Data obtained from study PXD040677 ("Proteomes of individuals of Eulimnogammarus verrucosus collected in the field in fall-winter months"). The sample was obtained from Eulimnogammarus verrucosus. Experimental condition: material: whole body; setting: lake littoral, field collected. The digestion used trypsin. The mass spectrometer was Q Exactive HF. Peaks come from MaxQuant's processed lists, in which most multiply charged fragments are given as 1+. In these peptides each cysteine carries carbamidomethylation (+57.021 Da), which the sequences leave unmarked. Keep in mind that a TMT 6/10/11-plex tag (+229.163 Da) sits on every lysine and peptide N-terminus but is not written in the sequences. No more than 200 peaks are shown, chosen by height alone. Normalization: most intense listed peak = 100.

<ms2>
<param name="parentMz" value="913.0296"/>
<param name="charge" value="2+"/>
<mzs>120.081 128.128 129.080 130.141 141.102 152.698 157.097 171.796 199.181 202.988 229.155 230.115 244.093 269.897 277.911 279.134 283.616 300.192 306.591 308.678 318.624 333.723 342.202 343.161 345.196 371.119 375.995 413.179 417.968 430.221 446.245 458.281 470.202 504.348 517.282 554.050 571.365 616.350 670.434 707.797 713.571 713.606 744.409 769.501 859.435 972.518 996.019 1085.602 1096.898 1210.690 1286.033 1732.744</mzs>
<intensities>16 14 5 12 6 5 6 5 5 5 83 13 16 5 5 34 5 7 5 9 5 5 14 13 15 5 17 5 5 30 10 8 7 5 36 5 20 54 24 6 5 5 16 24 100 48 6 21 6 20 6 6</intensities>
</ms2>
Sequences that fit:
1) SEAVQDLLLLDVAPL (99%)
Chemical formula: C80[13C]4H142N17[15N]O26; Explained intensity: 55%; Protein match: Heat shock 70 kDa protein cognate 4 (hsp70, I1W2D1); Termini: one end was not made by the enzyme; Residues the ladder does not order: S1-E2, L9-V12, P14-L15
Peak assignments: {"128.128": "reporter", "130.141": "reporter", "229.155": "y2", "244.093": "internal-QD", "300.192": "y3", "342.202": "internal-DLL", "343.161": "internal-VQD", "446.245": "b2", "517.282": "b3", "616.350": "b4", "744.409": "b5", "859.435": "b6", "972.518": "b7", "1085.602": "b8"}